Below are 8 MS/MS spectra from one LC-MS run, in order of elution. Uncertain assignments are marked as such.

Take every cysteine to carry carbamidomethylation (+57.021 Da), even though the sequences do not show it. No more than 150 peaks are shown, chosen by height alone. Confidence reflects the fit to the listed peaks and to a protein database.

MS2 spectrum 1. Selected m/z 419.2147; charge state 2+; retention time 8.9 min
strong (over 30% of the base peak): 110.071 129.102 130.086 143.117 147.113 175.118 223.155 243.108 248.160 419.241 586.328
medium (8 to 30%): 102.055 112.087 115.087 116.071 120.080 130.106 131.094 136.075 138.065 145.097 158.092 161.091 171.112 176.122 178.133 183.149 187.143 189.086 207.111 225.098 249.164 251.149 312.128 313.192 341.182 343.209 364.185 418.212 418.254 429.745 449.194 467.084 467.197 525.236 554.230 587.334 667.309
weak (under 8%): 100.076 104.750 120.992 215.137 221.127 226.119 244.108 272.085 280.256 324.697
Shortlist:
1. GLISSHHS [70%]
2. none of these [30%]
Assignments: H immonium at 110.071; a2 at 143.117; b2 at 171.112; y2-H2O at 225.098; y2 at 243.108; internal-SSH at 312.128; y4 at 467.197; y5 at 554.230; y6 at 667.309

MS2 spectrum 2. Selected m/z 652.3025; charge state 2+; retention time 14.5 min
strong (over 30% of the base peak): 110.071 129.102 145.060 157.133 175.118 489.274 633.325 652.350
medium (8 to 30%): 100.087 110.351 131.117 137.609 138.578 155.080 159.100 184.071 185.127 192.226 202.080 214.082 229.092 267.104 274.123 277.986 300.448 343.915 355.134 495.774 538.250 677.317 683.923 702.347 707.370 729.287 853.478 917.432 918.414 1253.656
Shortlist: no confident match

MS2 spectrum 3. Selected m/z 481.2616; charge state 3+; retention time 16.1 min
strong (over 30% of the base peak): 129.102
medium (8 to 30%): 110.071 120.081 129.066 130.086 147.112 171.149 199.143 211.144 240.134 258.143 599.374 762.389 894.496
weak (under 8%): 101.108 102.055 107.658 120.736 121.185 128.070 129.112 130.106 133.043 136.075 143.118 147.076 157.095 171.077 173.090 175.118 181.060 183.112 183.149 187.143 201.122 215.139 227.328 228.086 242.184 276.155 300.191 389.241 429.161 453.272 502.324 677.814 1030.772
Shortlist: no peptide assigned

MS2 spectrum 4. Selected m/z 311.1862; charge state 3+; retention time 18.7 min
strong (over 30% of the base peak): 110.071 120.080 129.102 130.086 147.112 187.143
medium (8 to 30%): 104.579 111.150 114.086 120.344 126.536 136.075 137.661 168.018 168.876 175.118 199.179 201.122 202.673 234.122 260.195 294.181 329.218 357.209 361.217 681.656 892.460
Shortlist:
1. KEVSDLIK [70%]
2. none of these [30%]
Assignments: y1-H2O at 129.102; y1-NH3 at 130.086; y1 at 147.112; y3(2+) at 187.143; y2 at 260.195; a3 at 329.218; b3 at 357.209

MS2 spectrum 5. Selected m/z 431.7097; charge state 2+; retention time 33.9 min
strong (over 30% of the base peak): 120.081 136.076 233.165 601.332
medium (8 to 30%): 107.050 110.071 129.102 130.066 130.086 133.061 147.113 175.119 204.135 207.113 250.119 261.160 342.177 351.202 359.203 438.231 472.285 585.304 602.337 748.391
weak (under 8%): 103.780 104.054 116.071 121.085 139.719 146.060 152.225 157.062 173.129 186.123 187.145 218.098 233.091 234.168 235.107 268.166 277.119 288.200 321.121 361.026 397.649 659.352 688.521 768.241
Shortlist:
1. NYFSFGK [95%]
Assignments: F immonium at 120.081; F immonium isotope at 121.085; y1-H2O at 129.102; y1-NH3 at 130.086; Y immonium at 136.076; y1 at 147.113; y2-H2O at 186.123; y2 at 204.135; a2 at 250.119; y3 at 351.202; y4 at 438.231; y5 at 585.304

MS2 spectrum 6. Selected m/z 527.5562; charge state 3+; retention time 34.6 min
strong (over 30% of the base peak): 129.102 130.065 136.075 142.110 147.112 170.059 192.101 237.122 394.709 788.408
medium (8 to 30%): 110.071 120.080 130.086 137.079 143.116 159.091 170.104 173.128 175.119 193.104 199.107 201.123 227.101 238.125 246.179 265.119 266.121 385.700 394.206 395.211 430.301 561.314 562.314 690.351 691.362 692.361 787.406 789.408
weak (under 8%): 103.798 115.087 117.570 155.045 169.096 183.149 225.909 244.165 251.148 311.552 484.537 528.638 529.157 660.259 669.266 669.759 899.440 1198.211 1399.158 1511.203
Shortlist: no confident match

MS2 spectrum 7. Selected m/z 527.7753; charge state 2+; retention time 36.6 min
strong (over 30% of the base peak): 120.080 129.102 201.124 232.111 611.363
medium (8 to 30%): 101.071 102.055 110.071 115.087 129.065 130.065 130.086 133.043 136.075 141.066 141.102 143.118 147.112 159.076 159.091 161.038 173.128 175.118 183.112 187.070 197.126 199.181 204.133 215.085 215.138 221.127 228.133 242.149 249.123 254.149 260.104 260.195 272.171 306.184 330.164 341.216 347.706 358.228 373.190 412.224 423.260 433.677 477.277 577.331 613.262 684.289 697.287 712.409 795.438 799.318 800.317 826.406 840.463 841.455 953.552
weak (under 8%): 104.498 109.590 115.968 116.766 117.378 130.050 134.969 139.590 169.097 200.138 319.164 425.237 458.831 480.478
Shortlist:
1. CVLQMYIK [70%]
2. none of these [30%]
Assignments: Q immonium at 101.071; y1-H2O at 129.102; y1-NH3 at 130.086; a1 at 133.043; Y immonium at 136.075; y1 at 147.112; a2 at 232.111; b2 at 260.104; y2 at 260.195; internal-VLQ at 341.216; b3 at 373.190; y3 at 423.260; y6 at 795.438
Another precursor seems to contribute: ADLESLLQTPGGKPR, 3+, precursor 527.96. Ions: y1 at 175.118; b2 at 187.070; y2 at 272.171; y6 at 611.363; y7 at 712.409; y8 at 840.463; y9 at 953.552

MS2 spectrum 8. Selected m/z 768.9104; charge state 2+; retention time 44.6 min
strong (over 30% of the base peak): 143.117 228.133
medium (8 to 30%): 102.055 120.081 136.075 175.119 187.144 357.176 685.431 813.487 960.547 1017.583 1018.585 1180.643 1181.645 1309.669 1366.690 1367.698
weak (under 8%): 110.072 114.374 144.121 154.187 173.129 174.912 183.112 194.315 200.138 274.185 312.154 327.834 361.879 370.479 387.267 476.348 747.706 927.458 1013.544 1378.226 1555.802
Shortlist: no peptide assigned

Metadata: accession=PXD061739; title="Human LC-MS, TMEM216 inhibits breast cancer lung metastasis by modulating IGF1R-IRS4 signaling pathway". Sample from Homo sapiens. The study examines how TMEM216 restrains breast cancer lung metastasis through IGF1R-IRS4 signaling. To find TMEM216-associated proteins, Flag-tagged TMEM216 was expressed in 293FT cells, affinity-purified, and the eluate was resolved by SDS-PAGE and analyzed by mass spectrometry. Only a single run is deposited. Anti-Flag affinity purification from Flag-TMEM216 293FT cell extracts, SDS-PAGE with Coomassie staining, band excision, trypsin digestion, nanoLC-MS/MS on Q Exactive, MASCOT search. Sample conditions: strain: 293FT; material: cells; genotype: Flag-TMEM216 expression; treatment: Flag pull-down, bait TMEM216; extract: anti-Flag affinity eluate, SDS-PAGE gel band. Digestion enzyme: trypsin. Spectra were acquired by HCD fragmentation; the instrument was Q Exactive.